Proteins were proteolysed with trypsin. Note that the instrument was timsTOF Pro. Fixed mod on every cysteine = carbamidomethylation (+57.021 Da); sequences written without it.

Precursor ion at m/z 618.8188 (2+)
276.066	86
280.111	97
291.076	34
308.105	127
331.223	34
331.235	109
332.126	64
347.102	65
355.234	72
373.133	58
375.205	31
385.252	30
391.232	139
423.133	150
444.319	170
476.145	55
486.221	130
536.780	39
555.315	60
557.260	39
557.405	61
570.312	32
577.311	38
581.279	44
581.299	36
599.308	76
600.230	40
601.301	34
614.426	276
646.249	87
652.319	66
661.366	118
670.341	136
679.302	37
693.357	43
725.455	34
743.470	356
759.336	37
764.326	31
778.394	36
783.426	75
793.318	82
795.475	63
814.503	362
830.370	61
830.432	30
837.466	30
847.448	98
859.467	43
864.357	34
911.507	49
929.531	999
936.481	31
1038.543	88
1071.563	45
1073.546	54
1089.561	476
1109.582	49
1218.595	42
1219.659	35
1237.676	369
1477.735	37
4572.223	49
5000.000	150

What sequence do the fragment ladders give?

Converting the precursor at m/z 618.8188 (2+) to neutral mass gives 1235.623 Da.

Reading the y ions from the C-terminus, with water plus a proton (19.018) as the start:
y(n) 331.235: +312.217 = tentatively R + R
y(n) 444.319: +113.084 = L/I
y(n) 557.405: +113.086 = L/I
y(n) 614.426: +57.021 = G
y(n) 743.470: +129.044 = E
y(n) 814.503: +71.033 = A
y(n) 929.531: +115.028 = D
y(n) 1089.561: +160.030 = C(+57.02)
Subtracting the last y ion from MH+: 147.07 = F

With a proton (1.007) as the starting point, the b ladder from the N-terminus reads:
b2 308.105: +307.098 = a gap consistent with C(+57.02) + F
b3 423.133: +115.028 = D
b(n) 793.318: +370.185 = a gap (residues unknown)

The steps fix FCDAEGLL(312.217 Da), where a mass stands for residues that they leave open. Leu and Ile weigh the same, so both are written L.

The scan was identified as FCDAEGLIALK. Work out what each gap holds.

312.217 = ALK (calculated 312.216)
Calculated mass 1235.622 Da; observed 1235.623 Da.

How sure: confident, 99%
Explained peaks: 929.53 y9, 1089.56 y10, 814.50 y8, 743.47 y7, 614.43 y6, 444.32 y4, 423.13 b3, 308.11 b2, 331.24 y3, 280.11 a2, 276.07 CD internal, 793.32 b7, 355.23 GLIA internal, 347.10 CDA internal, 557.41 y5, 373.13 DAEG internal, 476.15 CDAE internal, 1071.56 y10-H2O, 725.46 y7-H2O
Probable co-eluting peptide: KASNFLWPFK, 2+, precursor 619.34. Ions: 391.23 y3, 577.31 y4, 661.37 b6, 837.47 y6, 847.45 b7, 1038.54 y8, 1109.58 y9